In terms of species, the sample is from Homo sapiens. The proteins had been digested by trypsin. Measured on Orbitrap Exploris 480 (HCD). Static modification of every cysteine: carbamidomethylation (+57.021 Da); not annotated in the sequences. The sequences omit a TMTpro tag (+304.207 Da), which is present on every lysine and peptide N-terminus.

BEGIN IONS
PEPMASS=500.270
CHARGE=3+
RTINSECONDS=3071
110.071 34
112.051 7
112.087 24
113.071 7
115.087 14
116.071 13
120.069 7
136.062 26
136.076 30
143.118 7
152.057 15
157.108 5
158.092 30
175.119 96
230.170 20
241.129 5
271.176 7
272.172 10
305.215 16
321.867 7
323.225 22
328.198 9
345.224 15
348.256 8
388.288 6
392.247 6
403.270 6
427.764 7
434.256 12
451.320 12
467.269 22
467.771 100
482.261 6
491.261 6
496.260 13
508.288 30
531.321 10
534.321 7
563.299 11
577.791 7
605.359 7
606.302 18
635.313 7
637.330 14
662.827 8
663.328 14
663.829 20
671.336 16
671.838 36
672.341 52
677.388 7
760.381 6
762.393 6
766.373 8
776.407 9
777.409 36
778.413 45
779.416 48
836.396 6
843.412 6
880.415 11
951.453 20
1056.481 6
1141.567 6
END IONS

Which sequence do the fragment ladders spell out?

From precursor m/z 500.270 and charge 3+, the neutral mass comes to 1497.788 Da.

Take water plus a proton (19.018) as the start and read the y series from the C-terminus:
y1 175.119: +156.101 = R
y3 345.224: +170.105 = tentatively A + V, or G + L/I, order unknown
y4 508.288: +163.064 = Y
y5 637.330: +129.042 = E
y6 766.373: +129.043 = E
y7 880.415: +114.042 = N
y8 951.453: +71.038 = A
Difference between MH+ and the last y ion: 547.34 = tentatively R + S, after taking off the terminal +304.21, order unknown

Combined: <gap 547.34>ANEEY<gap 170.105>R. These steps give only the mass of each gap.

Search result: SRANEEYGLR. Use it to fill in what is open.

- [TMTpro]-SR: calculated 547.340, observed 547.34
- GL: calculated 170.106, observed 170.105
Whole peptide: calculated 1497.786 Da, measured 1497.788.

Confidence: 0.99
Annotation: [(112.09, "imm. R-NH3"), (136.08, "imm. Y"), (157.11, "y1-H2O"), (158.09, "y1-NH3"), (175.12, "y1"), (271.18, "y2-NH3"), (305.22, "intact tag"), (328.20, "y3-NH3"), (345.22, "y3"), (392.25, "b1"), (491.26, "y4-NH3"), (496.26, "b6++"), (508.29, "y4"), (531.32, "b2-NH3"), (577.79, "b7++"), (606.30, "b8++"), (637.33, "y5"), (766.37, "y6"), (880.42, "y7"), (951.45, "y8")]